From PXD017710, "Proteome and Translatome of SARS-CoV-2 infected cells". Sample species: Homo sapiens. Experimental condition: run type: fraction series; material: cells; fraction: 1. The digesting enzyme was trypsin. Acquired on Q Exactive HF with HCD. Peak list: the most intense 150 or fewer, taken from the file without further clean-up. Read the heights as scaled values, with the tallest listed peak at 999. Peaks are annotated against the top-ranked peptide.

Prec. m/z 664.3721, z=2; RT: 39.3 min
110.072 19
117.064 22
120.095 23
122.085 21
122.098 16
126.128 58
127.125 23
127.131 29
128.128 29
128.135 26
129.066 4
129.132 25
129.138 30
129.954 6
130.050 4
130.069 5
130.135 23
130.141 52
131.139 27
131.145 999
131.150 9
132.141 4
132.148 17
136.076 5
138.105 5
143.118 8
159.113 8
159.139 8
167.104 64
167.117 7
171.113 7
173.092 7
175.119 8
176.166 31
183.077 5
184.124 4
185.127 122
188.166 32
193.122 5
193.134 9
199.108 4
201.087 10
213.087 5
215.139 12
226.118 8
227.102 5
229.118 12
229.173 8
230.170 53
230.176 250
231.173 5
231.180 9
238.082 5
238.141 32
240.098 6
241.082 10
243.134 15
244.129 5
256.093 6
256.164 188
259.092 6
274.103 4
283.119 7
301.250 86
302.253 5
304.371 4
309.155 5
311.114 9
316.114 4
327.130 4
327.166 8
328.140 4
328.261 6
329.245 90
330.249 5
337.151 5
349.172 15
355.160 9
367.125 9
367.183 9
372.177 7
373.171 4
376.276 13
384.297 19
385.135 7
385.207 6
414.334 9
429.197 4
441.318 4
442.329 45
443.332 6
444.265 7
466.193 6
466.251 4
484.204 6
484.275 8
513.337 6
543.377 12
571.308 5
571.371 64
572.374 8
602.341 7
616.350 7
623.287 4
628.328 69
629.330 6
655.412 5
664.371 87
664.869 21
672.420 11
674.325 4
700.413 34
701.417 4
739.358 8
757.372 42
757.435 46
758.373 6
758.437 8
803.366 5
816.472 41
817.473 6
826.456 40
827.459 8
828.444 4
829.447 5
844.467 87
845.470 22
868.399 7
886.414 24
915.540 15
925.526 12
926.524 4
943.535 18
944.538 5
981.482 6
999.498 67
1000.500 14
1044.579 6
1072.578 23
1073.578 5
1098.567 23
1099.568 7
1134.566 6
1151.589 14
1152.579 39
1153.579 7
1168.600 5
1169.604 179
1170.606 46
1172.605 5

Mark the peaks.
126.13 tag reporter | 127.13 tag reporter | 127.13 tag reporter | 128.13 tag reporter | 128.14 tag reporter | 129.13 tag reporter | 129.14 tag reporter | 130.14 tag reporter | 130.14 tag reporter | 131.14 tag reporter | 131.15 tag reporter | 131.15 tag reporter | 132.14 tag reporter+i | 132.15 tag reporter+i | 230.17 tag ion | 231.17 tag ion+i | 329.25 b1 | 330.25 b1+i | 376.28 y1 | 414.33 a2 | 442.33 b2 | 443.33 b2+i | 543.38 a3 | 571.37 b3 | 572.37 b3+i | 664.37 precursor(2+) | 664.87 precursor(2+)+i | 739.36 y4-H2O | 757.37 y4 | 758.37 y4+i | 868.40 y5-H2O | 886.41 y5 | 981.48 y6-H2O | 999.50 y6 | 1000.50 y6+i

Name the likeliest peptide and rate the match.
[TMT6plex]-VLEM[Oxidation]SM[Oxidation]K[TMT6plex]
Estimated probability: 0.95

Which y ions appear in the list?
y1, y4, y5 and y6.

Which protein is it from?
WD repeat-containing protein 11 (WDR11, Q9BZH6), residues 820 to 826.